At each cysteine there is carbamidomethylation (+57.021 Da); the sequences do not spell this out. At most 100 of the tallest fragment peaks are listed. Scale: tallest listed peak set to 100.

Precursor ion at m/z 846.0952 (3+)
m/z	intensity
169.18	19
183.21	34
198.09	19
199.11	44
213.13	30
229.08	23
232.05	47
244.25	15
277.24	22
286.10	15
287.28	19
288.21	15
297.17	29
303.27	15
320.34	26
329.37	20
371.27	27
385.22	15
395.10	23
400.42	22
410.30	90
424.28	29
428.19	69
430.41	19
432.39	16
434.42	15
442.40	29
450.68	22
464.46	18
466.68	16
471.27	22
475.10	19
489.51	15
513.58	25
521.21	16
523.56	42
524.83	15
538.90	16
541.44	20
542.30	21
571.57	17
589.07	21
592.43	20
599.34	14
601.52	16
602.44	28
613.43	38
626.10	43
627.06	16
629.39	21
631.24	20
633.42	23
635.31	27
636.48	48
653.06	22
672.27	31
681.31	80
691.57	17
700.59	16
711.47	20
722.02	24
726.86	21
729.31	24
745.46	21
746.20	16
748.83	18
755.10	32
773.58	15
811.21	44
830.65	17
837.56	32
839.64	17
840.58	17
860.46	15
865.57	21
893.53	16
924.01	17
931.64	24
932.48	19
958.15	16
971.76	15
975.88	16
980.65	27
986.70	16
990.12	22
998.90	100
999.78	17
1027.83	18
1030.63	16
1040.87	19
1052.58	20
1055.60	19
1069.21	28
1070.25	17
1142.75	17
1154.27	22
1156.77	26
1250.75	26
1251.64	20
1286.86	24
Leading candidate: LISAGVPM[+15.9949]NQMQPLGQELFAYGR
ID confidence: 60%
Other candidates: LISAGVPMNQM[+15.9949]QPLGQELFAYGR, probability 35%
Positional isomers that this scan does not fully resolve.
Measured neutral mass: 2535.264 Da
Ions assigned (top candidate):
y17++ 998.90
y2 232.05
a2 199.11
y11++ 626.10
y5 613.43
b5 442.40
y11 1250.75
b12 1286.86
y3 395.10
b6 541.44
y11 iso1 1251.64
b4 385.22

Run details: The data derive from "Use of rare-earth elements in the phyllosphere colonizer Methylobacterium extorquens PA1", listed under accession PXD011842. The sample analysed here came from Methylorubrum extorquens PA1. Experimental condition: strain: PA1; material: bacterial cells. Peptides were generated by digestion with trypsin. Spectra from Orbitrap Fusion, fragmentation method HCD. Fragment m/z values are accurate only to about 0.5.